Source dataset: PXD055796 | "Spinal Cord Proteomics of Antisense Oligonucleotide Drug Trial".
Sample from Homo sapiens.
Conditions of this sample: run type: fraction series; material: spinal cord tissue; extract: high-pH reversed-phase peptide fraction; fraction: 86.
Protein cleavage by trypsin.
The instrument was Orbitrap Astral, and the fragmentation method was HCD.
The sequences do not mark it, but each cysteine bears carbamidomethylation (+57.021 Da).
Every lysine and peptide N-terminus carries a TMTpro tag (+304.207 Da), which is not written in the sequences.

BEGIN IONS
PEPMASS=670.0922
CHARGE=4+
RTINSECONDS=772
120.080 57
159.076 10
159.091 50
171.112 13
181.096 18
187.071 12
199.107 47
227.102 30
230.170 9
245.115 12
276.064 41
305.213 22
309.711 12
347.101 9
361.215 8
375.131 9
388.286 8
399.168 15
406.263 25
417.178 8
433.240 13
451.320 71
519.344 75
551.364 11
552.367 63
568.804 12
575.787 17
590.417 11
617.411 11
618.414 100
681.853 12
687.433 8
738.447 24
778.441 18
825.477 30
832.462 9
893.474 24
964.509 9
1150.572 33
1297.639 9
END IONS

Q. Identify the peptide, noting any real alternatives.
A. TLVCDAEGFPEPTMSWTK (very high, 99%)

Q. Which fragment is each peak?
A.
* 120.08 = F immonium
* 159.08 = internal-DA-CO
* 159.09 = W immonium
* 171.11 = internal-PT-CO
* 181.10 = internal-PT-H2O
* 187.07 = internal-DA
* 199.11 = internal-PT
* 227.10 = internal-PE
* 276.06 = internal-CD
* 305.21 = cleaved tag
* 347.10 = internal-CDA
* 361.22 = y3-NH3++
* 375.13 = internal-VCD
* 406.26 = b1+
* 417.18 = internal-PTMS
* 451.32 = y1+
* 519.34 = b2+
* 552.37 = y2+
* 568.80 = y7-H2O++
* 590.42 = a3+
* 618.41 = b3+
* 681.85 = y9-H2O++
* 738.45 = y3+
* 778.44 = b4+
* 825.48 = y4+
* 893.47 = b5+
* 964.51 = b6+
* 1150.57 = b8+
* 1297.64 = b9+